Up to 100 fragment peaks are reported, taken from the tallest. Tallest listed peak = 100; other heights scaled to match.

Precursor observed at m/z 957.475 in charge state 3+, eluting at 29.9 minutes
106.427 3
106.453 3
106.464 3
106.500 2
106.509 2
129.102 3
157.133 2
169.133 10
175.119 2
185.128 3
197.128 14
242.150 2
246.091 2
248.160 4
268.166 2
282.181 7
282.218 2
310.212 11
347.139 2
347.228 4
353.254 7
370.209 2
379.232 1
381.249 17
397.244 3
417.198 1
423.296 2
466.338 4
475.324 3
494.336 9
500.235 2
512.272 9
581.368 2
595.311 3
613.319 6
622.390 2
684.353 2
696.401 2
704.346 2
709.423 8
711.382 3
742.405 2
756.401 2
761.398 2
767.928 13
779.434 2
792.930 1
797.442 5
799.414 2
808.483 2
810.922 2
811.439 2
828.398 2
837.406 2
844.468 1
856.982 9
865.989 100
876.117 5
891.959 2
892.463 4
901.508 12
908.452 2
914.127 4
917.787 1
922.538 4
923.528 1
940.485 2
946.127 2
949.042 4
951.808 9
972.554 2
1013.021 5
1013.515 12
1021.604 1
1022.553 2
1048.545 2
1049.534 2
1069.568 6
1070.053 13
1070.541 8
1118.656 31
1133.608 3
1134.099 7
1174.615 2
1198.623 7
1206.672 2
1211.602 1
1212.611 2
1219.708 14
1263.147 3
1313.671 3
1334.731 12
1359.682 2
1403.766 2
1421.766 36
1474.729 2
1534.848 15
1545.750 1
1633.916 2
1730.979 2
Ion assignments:
175.12	y1 +R
704.35	y12^2
891.96	y15^2 +YVL
1013.02	y17^2 +NQ
1069.57	y18^2 +L
1133.61	y19^2 +K
246.09	b2 +MN
347.14	b3 +T
828.40	b7-H2O
951.81	p-NH3^3
1013.52	y17^2 13C
Best candidate: MNTEEKLNQYVLHSYGRYPMAAVR
Confidence: 0.90
Calculated mass: 2869.4004 Da
Bonds covered: 8 of 23
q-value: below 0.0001
Protein: Acetylornithine and succinylornithine aminotransferase (Amuc_0872, B2UQH0)
Residues: 1-24
Residues the ladder does not order: M1-N2, N8-Q9, Y10-L12, H13-V23
Likely co-fragmented peptide: IAPVISDTPVNVSFKVTK (2+), giving b2 185.13, y2 248.16, b3 282.18, y3 347.23, b4 381.25, y4 475.32, b5 494.34, b6 581.37, y5 622.39, y6 709.42, b8 797.44, y8 922.54, y9 1021.60, y10 1118.66, b12 1206.67, y11 1219.71, y12 1334.73, y13 1421.77, y14 1534.85, y15 1633.92, y16 1730.98

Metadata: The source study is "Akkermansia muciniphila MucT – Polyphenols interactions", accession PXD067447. This one is from Akkermansia muciniphila ATCC BAA-835. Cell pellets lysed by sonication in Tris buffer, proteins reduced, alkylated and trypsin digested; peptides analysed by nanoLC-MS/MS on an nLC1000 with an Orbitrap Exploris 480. Sample details: strain: MucT (ATCC BAA-835); material: cells; medium: basal medium; treatment: vehicle control; time: 12 h. The proteins were cleaved with trypsin. The peptide ions were fragmented by HCD; the mass spectrometer was Orbitrap Exploris 480.